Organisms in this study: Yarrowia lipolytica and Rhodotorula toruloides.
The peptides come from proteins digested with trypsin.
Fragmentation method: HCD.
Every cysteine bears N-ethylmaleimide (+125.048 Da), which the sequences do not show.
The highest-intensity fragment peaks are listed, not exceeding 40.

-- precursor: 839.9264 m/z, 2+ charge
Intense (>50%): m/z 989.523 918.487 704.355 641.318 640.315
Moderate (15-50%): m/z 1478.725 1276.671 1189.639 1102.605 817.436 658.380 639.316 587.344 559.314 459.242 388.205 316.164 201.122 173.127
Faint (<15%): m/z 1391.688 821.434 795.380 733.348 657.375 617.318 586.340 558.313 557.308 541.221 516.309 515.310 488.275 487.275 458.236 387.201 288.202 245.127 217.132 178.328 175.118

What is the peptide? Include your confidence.
SLSDSSLATISAEELR (near certain)

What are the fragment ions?
173.127: a2
175.118: y1
201.122: b2
288.202: y2
617.318: y5
704.355: y6
817.436: y7
918.487: y8
989.523: y9
1102.605: y10
1189.639: y11
1276.671: y12
1391.688: y13
1478.725: y14

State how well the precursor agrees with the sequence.
The m/z calculates to 839.9283, so the error is -2.3 ppm.

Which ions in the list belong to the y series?
y1, y2, y5, y6, y7, y8, y9, y10, y11, y12, y13 and y14.